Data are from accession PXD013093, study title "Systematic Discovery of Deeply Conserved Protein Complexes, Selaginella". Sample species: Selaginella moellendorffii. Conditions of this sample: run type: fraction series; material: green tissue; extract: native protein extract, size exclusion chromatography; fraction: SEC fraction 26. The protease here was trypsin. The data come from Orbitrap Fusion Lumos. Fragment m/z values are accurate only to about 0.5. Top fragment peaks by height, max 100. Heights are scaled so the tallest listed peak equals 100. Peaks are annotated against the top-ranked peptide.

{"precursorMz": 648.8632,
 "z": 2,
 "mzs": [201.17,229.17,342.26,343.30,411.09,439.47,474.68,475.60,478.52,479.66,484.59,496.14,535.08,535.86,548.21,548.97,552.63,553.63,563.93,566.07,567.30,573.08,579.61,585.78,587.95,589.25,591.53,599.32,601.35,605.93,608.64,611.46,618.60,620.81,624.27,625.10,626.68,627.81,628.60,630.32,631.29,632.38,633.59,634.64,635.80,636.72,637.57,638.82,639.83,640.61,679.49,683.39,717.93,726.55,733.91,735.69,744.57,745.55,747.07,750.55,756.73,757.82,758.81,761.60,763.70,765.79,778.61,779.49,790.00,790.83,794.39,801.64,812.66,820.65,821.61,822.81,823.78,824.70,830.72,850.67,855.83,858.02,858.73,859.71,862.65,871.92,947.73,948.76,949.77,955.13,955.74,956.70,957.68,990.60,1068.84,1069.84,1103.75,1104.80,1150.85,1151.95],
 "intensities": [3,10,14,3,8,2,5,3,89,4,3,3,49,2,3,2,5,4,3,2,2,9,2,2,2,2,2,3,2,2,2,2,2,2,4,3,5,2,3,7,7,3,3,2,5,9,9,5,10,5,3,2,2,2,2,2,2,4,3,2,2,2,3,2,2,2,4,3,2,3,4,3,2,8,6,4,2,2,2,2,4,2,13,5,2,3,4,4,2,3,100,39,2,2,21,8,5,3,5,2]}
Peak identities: y4 474.68 | y6 +WT 761.60 | y7 +P 858.73 | y8 +P 955.74 | y8(2+) 478.52 | y9 +L 1068.84 | y9(2+) 535.08 | b2 +VE 229.17 | b3 +L 342.26 | b10 1150.85 | y6-NH3 744.57 | p-H2O(2+) 639.83 | y7+i 859.71 | y8+i 956.70 | y9+i 1069.84 | b10+i 1151.95
Top candidate: VELPPWTDIVK
How sure: secure, 99%
Not ruled out: n/a
PTMs: none; Elemental formula: C62H97N13O17; Calculated monoisotopic mass: 1295.7125 Da; Precursor error: -0.5 ppm; Explained intensity: 58%; Cleavages seen: 6 of 10; Organism: Selaginella moellendorffii; Precursor neutral mass: 1295.712 Da; Order taken from the database: V1-E2, W6-T7, D8-V10